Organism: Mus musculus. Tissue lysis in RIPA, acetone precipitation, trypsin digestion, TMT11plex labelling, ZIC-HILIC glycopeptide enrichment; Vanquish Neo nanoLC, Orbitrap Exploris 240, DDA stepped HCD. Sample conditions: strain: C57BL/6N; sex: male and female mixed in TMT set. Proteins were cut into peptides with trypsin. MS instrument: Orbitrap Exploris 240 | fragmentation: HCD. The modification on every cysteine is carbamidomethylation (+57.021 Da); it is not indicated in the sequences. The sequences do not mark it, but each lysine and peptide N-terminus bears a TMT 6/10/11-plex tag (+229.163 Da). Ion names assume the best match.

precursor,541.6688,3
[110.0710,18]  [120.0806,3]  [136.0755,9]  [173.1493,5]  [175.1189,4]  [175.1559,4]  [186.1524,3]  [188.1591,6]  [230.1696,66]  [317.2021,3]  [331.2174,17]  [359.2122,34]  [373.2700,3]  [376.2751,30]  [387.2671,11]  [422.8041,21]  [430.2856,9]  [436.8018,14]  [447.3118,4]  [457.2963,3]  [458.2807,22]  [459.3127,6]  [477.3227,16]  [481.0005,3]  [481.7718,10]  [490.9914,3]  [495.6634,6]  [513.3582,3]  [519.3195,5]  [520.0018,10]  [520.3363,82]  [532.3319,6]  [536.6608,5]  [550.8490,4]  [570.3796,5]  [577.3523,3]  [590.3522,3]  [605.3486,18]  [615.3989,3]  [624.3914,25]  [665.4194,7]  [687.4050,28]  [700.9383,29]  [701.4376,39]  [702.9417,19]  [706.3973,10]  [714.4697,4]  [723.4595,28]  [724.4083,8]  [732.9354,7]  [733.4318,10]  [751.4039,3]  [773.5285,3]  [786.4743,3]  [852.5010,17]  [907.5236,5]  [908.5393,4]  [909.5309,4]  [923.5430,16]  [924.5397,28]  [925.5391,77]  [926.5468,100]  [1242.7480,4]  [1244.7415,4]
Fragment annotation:
376.28,y1 +K
751.40,y4 +PMM[+15.9949]
317.20,b1 +S
773.53,b3 +VK
387.27,b3^2
436.80,b4^2 +V
550.85,b6^2 +PM
459.31,y2-64
590.35,y3-64
687.41,y4-64
786.47,y5-64
520.34,p-64^3
230.17,whole tag
Best candidate: SVKVPMM[+15.9949]K
ID confidence: 75%
Other candidates: SVKVPM[+15.9949]MK, probability 15%
The peaks do not settle the modification site.